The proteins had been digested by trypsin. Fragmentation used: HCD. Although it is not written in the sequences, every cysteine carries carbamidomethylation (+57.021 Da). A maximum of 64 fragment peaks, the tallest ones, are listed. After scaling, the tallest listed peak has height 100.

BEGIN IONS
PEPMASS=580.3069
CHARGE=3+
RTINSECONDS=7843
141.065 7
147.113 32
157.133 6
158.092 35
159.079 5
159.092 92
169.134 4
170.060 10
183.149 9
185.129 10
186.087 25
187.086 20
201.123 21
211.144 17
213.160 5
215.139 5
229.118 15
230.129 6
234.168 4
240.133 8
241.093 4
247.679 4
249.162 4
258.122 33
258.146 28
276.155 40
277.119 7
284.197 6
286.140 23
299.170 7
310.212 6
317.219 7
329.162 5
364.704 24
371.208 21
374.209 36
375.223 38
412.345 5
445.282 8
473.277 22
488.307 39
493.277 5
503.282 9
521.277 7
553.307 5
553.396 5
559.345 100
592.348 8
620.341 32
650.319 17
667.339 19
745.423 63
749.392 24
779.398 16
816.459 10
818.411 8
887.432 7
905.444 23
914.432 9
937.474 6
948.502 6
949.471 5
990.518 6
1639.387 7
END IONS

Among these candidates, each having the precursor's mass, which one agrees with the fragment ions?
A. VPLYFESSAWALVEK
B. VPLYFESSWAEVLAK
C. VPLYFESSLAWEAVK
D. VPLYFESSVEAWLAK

A, namely VPLYFESSAWALVEK. Per candidate, the matched b and y ions number 12 for A, 8 for B, 8 for C and 7 for D.

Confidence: 99%
Fragment annotation:
mz,ion
147.113,y1
157.133,int(AL-CO)
159.092,imm W
169.134,a2
183.149,int(PL-CO)
185.129,int(AL)
201.123,int(VE-CO)
211.144,int(PL)
213.160,int(LV)
229.118,int(VE)
230.129,int(AW-CO)
258.122,int(AW)
258.146,y2-H2O
276.155,y2
277.119,int(FE)
284.197,int(ALV)
310.212,b3
329.162,int(AWA)
364.704,y6-NH3^2
371.208,int(WAL)
374.209,int(PLY)
375.223,y3
445.282,a4
473.277,b4
488.307,y4
521.277,int(PLYF)
559.345,y5
592.348,a5
620.341,b5
650.319,int(PLYFE)
745.423,y6
749.392,b6
816.459,y7
818.411,b7-H2O
905.444,b8-H2O
990.518,y9